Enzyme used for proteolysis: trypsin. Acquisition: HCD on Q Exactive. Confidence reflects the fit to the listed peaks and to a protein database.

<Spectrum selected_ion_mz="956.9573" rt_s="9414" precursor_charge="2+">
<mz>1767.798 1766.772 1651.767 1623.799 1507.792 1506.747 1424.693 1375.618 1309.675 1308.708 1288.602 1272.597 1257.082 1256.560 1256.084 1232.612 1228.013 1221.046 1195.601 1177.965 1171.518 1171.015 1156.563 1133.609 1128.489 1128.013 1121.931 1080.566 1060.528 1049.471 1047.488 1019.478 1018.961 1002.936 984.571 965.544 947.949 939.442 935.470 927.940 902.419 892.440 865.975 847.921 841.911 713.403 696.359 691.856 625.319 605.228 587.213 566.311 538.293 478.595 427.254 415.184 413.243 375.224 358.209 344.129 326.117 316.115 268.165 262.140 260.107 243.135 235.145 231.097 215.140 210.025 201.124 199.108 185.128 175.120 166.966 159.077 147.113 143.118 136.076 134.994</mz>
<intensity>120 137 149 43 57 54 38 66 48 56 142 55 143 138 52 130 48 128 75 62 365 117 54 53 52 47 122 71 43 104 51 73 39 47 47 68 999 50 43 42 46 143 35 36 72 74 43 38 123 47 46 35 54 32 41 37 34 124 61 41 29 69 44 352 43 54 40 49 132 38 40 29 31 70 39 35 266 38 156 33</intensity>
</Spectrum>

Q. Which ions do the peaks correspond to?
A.
mz,ion
147.11,y1+
262.14,y2+
375.22,y3+
538.29,y4+
625.32,y5+
696.36,y6+
965.54,y8+
1080.57,y9+
1195.60,y10+
841.91,y14++
892.44,y15++
231.10,b2+
605.23,b5+
1288.60,b11+
1375.62,b12+
1651.77,b14+
1766.77,b15+
344.13,b3-H2O+
587.21,b5-H2O+
947.95,precursor-H2O++
159.08,AS internal
185.13,LA internal
260.11,MQ internal
136.08,imm Y

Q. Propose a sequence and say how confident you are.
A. ETMQDLN[+0.9840]DRLASYLDK
Confidence in the match: 99%

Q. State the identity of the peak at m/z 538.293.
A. The signal at m/z 538.293 corresponds to y4+, namely the last 4 residues (YLDK), charge 1+.

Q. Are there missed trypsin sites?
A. Uncut after R9; total 1.